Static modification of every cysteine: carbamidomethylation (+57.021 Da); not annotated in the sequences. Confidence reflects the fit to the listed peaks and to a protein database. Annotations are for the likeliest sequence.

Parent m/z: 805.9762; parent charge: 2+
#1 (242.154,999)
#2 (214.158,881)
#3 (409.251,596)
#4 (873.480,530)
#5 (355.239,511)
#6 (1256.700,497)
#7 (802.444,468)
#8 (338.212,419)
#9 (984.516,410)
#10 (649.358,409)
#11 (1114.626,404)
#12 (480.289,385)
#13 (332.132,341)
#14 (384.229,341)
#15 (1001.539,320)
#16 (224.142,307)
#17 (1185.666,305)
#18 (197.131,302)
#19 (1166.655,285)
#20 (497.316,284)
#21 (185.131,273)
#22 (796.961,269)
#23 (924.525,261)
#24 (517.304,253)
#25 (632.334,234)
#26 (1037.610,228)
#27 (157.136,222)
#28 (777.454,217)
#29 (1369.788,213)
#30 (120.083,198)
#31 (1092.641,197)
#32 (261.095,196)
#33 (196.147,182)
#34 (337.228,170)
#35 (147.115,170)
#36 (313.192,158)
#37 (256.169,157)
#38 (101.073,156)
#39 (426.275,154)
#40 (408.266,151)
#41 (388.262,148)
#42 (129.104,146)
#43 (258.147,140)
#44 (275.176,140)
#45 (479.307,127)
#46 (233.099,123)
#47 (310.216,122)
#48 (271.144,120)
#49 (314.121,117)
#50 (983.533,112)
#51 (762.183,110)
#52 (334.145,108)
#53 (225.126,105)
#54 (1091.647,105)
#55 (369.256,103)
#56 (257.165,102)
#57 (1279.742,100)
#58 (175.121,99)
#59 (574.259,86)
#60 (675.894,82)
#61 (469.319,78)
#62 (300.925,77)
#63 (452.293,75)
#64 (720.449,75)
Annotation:
101.07 a1
129.10 y1-H2O
147.12 y1
157.14 int. IA-CO
185.13 int. IA
214.16 a2
224.14 b2-H2O
225.13 b2-NH3
242.15 b2
256.17 int. IAA
257.17 y2-H2O
258.15 y2-NH3
275.18 y2
313.19 int. AIQ
337.23 b3-H2O
338.21 b3-NH3
355.24 b3
369.26 int. LIAA
384.23 int. AAIQ
388.26 y3
408.27 b4-H2O
409.25 b4-NH3
426.28 b4
469.32 a5
479.31 b5-H2O
480.29 b5-NH3
497.32 b5
517.30 y4
632.33 y5
720.45 b7-H2O
796.96 p-H2O(2+)
802.44 y7
873.48 y8
983.53 y9-H2O
984.52 y9-NH3
1001.54 y9
1114.63 y10
1185.67 y11
1256.70 y12
1369.79 y13
Top hit: QLIAAIQAGIDELQK
Conf.: 90%
Mass error: +21.0 ppm; Cleavages seen: 12 of 14; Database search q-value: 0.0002; From protein: Uncharacterized protein (CNY62_04005, A0A1D2LZ16); Residues: 78-92; Taxon: Brochothrix thermosphacta; Measured neutral mass: 1609.938 Da; Residues the ladder does not order: Q1-L2, G9-I10
Probable co-eluting peptide: EMAIELFKPFVMR, 2+, precursor 805.94. Ions: y1 175.12, b2 261.10, b3 332.13, b5 574.26, y5 649.36, y6 777.45, y7 924.53, y8 1037.61, y9 1166.66, y10 1279.74

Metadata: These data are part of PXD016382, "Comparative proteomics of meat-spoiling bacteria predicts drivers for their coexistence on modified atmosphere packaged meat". The sample: material: bacterial cells; medium: meat simulation medium; time: exponential growth phase. Protein cleavage by trypsin. Acquisition details: instrument Q Exactive HF-X, fragmentation HCD.